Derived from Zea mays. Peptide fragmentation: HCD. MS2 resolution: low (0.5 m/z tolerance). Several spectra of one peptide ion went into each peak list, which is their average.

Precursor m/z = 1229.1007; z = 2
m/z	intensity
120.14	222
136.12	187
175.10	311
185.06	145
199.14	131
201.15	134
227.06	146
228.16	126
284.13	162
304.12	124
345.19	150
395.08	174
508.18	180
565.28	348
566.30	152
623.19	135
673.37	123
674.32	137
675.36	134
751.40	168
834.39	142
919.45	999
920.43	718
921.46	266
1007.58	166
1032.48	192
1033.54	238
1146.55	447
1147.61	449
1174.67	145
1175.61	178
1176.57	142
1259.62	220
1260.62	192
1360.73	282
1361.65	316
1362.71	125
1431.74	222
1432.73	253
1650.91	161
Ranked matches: {"LASC[Carbamidomethyl]FLDSMATLN[Deamidated]LPAWGYGLR": "99%"}
Chemical formula: C111H169N27O32S2 | Monoisotopic mass: 2456.1868 Da | Bond coverage: 13 of 21 | Residues whose order the peaks leave open: L1-A2, S3-D7, S8-M9, P15-A16, G20-L21
Peak annotations:
- 175.10: y1
- 345.19: y3
- 508.18: y4
- 565.28: y5
- 751.40: y6
- 919.45: y8
- 1032.48: y9
- 1147.61: y10
- 1260.62: y11
- 1361.65: y12
- 1432.73: y13
- 1650.91: y15
- 185.06: b2
- 674.32: b6-18
- 120.14: F immonium
- 136.12: Y immonium
- 566.30: y5 iso1
- 920.43: y8 iso1
- 1362.71: y12 iso1